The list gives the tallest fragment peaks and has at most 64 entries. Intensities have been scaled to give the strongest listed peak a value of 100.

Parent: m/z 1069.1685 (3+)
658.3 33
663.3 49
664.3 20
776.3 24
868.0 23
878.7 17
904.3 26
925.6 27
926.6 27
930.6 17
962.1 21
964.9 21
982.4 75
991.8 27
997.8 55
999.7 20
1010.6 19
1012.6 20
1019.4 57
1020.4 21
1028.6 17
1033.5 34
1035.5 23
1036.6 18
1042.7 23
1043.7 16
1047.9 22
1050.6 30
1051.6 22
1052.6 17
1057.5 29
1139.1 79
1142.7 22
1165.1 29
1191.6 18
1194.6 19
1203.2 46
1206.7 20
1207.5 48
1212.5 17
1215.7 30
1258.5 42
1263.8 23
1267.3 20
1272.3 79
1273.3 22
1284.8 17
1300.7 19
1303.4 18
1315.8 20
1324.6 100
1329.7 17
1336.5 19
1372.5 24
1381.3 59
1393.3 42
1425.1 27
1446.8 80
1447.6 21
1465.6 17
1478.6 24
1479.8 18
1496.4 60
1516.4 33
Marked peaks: 663.3 y5, 664.3 y5 isotope, 776.3 y6, 868.0 y14++, 904.3 y7, 925.6 y15++, 926.6 b16-H2O++, 982.4 y16++, 997.8 y25+++, 1019.4 y8, 1020.4 y8 isotope, 1028.6 b18++, 1139.1 y19++, 1142.7 b20-H2O++, 1203.2 y20++, 1206.7 b21-H2O++, 1207.5 y10, 1215.7 b21++ or a11, 1267.3 y21++, 1272.3 b22++, 1324.6 y22++, 1336.5 y11, 1381.3 y23++, 1393.3 b24++, 1446.8 y24++, 1465.6 y12, 1496.4 y25++, 1516.4 b26++
Match: TIVMLDQQGEQLDRIEEGMDQINQDMR, secure, 99%
Mods: none | Mass error: -0.4 ppm | Backbone bonds with an ion: 20 of 26 | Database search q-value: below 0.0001 | Residues the ladder does not order: T1-I2, G9-Q11, R14-I15, N23-Q24, D25-M26

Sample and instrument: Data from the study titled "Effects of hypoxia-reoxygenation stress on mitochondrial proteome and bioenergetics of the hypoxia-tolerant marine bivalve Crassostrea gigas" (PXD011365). In terms of species, the sample is from Magallana gigas. Recorded for this sample: material: gill mitochondria; extract: phosphoprotein-enriched mitochondrial proteins. Enzymatic digestion was performed using trypsin. Low-resolution MS/MS; allow 0.5 m/z on fragment masses.